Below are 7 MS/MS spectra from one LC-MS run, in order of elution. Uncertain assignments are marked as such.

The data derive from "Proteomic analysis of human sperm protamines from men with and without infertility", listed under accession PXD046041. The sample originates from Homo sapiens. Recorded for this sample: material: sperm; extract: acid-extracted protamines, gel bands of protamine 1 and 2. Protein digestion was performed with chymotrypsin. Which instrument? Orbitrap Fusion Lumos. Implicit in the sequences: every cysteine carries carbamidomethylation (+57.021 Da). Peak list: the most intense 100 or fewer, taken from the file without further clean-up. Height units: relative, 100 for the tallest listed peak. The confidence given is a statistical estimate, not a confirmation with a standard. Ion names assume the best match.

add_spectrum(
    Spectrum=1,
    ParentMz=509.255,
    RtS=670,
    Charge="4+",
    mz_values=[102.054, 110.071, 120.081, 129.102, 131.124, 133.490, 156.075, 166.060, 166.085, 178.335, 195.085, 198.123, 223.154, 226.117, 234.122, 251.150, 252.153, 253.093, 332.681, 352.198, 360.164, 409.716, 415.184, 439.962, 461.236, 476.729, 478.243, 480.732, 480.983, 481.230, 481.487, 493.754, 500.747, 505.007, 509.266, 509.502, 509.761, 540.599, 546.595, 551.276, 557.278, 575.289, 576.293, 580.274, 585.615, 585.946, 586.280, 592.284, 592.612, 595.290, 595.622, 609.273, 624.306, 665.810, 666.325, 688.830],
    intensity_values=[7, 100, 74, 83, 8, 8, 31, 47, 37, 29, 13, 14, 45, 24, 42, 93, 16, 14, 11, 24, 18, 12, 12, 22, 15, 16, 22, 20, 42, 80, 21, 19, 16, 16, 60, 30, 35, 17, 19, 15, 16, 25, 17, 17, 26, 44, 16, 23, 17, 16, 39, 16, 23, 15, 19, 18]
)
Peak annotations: imm E (102.054), imm H (110.071), imm F (120.081), y1 (166.085), a2 (223.154), b2 (251.150), b2 M+1 (252.153), y6++ (352.198), y3 (360.164), y7++ (409.716), y8++ (478.243), y16++++ (480.732), y16++++ M+1 (480.983), y16++++ M+2 (481.230), y5-H2O (557.278), y5 (575.289), y5 M+1 (576.293), b11++ (665.810)
Candidate: LHNKQEGRDHDKSKGHF via the M+1 peak
Confidence: 0.65
Other contenders: LHN(+0.98)KQEGRDHDKSKGHF - 0.20; LHNKQ(+0.98)EGRDHDKSKGHF - 0.05
Source protein: Semenogelin-1 (SEMG1, P04279)
Species: Homo sapiens

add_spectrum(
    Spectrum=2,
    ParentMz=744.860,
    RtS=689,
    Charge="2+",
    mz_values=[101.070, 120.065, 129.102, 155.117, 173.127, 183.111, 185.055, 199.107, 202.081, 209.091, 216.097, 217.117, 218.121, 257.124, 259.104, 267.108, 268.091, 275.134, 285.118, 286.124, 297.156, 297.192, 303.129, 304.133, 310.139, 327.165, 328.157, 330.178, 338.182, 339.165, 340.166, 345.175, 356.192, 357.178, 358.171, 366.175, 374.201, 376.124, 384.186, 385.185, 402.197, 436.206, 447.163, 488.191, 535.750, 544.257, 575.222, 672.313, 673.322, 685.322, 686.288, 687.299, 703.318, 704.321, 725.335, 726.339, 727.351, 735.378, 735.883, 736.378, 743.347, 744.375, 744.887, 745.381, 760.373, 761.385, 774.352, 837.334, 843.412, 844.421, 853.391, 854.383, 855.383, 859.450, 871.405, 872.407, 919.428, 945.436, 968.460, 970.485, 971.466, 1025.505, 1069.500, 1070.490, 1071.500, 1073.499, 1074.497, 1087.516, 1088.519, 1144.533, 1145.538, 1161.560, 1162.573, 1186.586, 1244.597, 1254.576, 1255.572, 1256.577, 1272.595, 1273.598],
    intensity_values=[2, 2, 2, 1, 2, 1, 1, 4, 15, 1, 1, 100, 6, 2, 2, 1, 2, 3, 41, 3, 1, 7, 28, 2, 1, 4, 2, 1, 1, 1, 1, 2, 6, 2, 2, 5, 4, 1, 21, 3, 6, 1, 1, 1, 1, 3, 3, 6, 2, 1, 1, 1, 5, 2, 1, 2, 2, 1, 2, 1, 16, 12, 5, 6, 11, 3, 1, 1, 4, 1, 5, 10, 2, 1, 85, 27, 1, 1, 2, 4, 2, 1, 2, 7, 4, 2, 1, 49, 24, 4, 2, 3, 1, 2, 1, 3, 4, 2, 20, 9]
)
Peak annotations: imm Q (101.070), y1 (120.065), b2-NH3 (185.055), y2-H2O (199.107), b2 (202.081), int(NT) (216.097), y2 (217.117), y2 M+1 (218.121), a3 (275.134), b3-H2O (285.118), b3-H2O M+1 (286.124), int(AQP) (297.156), int(PAK) (297.192), b3 (303.129), b3 M+1 (304.133), y3-H2O (327.165), y3 (345.175), a4 (374.201), int(SCQ) (376.124), b4-H2O (384.186), b4-H2O M+1 (385.185), b4 (402.197), int(SCQA) (447.163), int(CQAQ) (488.191), y10-NH3++ (535.750), y10++ (544.257), int(PAKSCQ) (672.313), int(PAKSCQ) M+1 (673.322), b13++ (685.322), y6-H2O (686.288), y8 (919.428), b9 (945.436), y10-H2O (1069.500), y10-NH3 (1070.490), y10-NH3 M+1 (1071.500), b10 (1073.499), b10 M+1 (1074.497), y10 (1087.516), y10 M+1 (1088.519), b11 (1144.533), b11 M+1 (1145.538), y11 (1186.586), a12 (1244.597), b12-H2O (1254.576), b12-NH3 (1255.572), b12-NH3 M+1 (1256.577), b12 (1272.595), b12 M+1 (1273.598)
Candidate: SNTVPAKSCQAQPT
Confidence: 0.99
Mods: only the fixed ones
Monoisotopic mass: 1487.7038 Da
Bonds covered: 9 of 13
Source protein: Kappa-casein (CSN3, P02668)
Species: Bos taurus

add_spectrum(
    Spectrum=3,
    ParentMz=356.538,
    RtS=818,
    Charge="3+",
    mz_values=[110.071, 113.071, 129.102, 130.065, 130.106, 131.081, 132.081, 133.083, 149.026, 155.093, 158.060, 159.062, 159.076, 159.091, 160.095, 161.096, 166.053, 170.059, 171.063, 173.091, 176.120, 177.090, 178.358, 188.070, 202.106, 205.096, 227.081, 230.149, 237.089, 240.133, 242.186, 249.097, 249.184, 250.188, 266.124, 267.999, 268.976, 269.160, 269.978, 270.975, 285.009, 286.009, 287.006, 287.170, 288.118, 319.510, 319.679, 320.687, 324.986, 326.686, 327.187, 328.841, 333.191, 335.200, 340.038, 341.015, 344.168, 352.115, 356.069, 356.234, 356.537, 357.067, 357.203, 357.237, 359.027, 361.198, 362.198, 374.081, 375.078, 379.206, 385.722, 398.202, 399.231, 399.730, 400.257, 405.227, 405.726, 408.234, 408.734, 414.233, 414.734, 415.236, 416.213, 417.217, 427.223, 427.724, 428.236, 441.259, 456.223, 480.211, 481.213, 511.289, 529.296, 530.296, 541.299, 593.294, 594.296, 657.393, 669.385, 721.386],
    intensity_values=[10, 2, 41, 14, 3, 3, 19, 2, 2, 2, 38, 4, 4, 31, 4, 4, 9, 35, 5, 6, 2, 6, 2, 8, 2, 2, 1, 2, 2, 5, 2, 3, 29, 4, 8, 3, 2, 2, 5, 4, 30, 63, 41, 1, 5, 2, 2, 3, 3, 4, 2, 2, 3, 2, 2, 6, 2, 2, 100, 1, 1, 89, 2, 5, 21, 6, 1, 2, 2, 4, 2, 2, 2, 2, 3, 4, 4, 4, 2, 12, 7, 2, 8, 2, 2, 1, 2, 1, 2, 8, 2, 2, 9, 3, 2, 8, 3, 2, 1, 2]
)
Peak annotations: no assignments
Candidate: no confident match

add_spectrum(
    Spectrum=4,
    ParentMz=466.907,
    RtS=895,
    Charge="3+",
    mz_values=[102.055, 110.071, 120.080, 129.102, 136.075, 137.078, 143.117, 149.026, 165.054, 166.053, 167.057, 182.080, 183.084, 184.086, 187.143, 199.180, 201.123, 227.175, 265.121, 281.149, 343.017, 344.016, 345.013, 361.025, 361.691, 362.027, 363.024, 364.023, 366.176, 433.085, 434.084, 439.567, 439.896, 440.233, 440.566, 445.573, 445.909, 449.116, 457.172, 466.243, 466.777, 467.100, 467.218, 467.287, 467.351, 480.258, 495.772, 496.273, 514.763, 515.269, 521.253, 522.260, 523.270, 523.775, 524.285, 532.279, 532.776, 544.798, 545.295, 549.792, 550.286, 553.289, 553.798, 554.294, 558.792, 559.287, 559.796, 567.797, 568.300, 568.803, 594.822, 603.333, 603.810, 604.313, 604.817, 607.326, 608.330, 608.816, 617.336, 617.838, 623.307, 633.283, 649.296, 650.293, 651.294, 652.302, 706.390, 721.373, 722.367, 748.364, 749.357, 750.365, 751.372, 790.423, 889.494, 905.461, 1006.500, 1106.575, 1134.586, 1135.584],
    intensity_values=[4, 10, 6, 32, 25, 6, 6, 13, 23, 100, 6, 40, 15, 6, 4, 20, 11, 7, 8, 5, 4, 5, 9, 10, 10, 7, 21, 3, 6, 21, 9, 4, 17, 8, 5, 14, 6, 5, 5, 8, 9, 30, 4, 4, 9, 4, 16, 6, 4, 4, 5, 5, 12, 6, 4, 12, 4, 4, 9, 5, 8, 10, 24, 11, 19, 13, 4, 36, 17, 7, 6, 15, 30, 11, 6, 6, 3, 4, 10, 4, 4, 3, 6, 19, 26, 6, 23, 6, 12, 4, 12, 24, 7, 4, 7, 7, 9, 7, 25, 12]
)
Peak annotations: y1-CH4SO (102.055), imm F (120.080), y1 (166.053), y1 M+1 (167.057), y2-CH4SO (201.123), y2 (265.121), precursor-CH4SO+++ (445.573), precursor-CH4SO+++ M+1 (445.909), b9-H2O++ (523.270), b9-H2O++ M+1 (523.775), b9++ (532.279), b9++ M+1 (532.776), b10-H2O++ (558.792), b10-NH3++ (559.287), b10++ (567.797), b10++ M+1 (568.300), b10++ M+2 (568.803), b11-NH3++ (608.816), b11++ (617.336), b11++ M+1 (617.838), b7 (889.494), b10 (1134.586), b10 M+1 (1135.584)
Candidate: KTDLRFQSSAVM(+15.99)
Confidence: 0.99
Mods: oxidation on M12
Monoisotopic mass: 1397.6973 Da
Bonds covered: 4 of 11

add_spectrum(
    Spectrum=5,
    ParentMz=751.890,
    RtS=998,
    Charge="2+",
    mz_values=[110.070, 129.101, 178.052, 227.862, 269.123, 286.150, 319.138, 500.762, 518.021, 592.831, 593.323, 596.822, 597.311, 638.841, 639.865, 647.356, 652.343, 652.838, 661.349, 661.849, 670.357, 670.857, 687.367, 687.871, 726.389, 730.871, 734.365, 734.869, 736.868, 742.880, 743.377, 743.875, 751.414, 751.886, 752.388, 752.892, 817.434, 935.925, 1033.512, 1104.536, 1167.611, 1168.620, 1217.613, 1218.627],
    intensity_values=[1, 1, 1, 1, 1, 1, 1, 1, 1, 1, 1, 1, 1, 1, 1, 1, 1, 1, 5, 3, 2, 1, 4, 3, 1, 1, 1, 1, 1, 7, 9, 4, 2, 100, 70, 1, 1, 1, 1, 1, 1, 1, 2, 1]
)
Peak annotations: imm H (110.070), b2-NH3 (269.123), b2 (286.150), y2 (319.138), b9++ (500.762), b11++ (592.831), b12-H2O++ (652.343), b12-NH3++ (652.838), b12++ (661.349), b12++ M+1 (661.849), y12++ (687.367), y12++ M+1 (687.871), precursor-H2O++ (742.880), precursor-NH3++ (743.377), precursor-NH3++ M+1 (743.875), precursor++ (751.886), precursor++ M+1 (752.388), precursor++ M+2 (752.892), y7 (817.434), y9 (1033.512), y10 (1104.536), b11-NH3 (1167.611), b11-NH3 M+1 (1168.620), y11 (1217.613), y11 M+1 (1218.627)
Candidate: ERIASEASRLAHY
Confidence: 0.99
Mods: none
Monoisotopic mass: 1501.7637 Da
Bonds covered: 8 of 12

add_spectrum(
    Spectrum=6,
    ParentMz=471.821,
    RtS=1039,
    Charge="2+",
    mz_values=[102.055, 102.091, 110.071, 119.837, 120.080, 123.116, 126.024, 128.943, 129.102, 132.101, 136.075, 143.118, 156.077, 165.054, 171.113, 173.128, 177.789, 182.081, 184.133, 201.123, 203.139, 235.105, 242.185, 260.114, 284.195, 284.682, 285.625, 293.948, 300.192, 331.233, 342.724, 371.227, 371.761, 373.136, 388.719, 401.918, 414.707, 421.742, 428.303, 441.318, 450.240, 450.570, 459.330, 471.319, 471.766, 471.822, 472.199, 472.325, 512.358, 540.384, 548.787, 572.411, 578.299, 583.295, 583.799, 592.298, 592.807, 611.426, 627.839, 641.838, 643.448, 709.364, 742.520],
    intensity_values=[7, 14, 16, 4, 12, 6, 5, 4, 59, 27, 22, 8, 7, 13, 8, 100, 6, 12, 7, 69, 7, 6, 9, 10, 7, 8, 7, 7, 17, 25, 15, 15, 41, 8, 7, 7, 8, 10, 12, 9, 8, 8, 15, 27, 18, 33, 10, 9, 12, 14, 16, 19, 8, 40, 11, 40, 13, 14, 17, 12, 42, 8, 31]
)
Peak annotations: y1 (132.101), int(VA-CO) (143.118), int(VA) (171.113), a2 (173.128), b2 (201.123), y2 (203.139), int(LK) (242.185), int(LVA) (284.195), b3 (300.192), y3 (331.233), b4 (371.227), y7++ (371.761), y8++ (428.303), y4-H2O (441.318), y4 (459.330), precursor++ (471.822), precursor++ M+1 (472.325), y5 (572.411), y6 (643.448), y7 (742.520)
Candidate: SLVALKKAL
Confidence: 0.99
Mods: none
Monoisotopic mass: 941.6274 Da
Bonds covered: 8 of 8
Source protein: Histone H1t (H1-6, P22492)
Species: Homo sapiens

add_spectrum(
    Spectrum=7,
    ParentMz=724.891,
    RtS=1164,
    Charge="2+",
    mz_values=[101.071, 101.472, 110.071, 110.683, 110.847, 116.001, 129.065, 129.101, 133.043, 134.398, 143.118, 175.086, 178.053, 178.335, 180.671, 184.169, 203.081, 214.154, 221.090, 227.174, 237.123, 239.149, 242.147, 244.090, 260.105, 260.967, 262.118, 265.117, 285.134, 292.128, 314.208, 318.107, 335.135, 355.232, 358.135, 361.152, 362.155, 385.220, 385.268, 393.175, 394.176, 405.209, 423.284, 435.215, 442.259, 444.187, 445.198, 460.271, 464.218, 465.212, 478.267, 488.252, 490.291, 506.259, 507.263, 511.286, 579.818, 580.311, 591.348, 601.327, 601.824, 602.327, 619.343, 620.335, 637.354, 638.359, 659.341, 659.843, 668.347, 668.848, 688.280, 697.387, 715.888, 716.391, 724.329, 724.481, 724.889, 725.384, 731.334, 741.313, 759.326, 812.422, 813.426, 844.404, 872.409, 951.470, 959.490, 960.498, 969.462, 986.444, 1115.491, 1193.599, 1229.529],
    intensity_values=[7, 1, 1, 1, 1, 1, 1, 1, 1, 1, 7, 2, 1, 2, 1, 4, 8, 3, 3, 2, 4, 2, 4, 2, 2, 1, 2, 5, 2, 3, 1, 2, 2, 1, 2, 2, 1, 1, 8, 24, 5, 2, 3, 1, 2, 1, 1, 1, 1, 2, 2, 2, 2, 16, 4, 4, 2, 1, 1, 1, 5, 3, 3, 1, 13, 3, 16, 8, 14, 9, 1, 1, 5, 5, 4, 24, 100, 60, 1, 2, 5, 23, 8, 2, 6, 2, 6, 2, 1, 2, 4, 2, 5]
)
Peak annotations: imm Q (101.071), b2-NH3 (239.149), b3 (385.220), int(DFK(+14.02)) (405.209), y4 (490.291), int(DFK(+14.02)T) (506.259), int(DFK(+14.02)T) M+1 (507.263), b10++ (601.824), b10++ M+1 (602.327), y5-H2O (619.343), y5-NH3 (620.335), y5 (637.354), y5 M+1 (638.359), b11++ (659.341), b11++ M+1 (659.843), b6 (697.387), precursor-H2O++ (715.888), precursor-H2O++ M+1 (716.391), precursor++ (724.889), precursor++ M+1 (725.384), b7 (812.422), b7 M+1 (813.426), y8 (951.470), b8 (959.490), b8 M+1 (960.498), y10 (1193.599)
Candidate: VREIAQDFK(+14.02)TDL
Confidence: 0.85
Mods: methylation on K9
Monoisotopic mass: 1447.7671 Da
Bonds covered: 8 of 11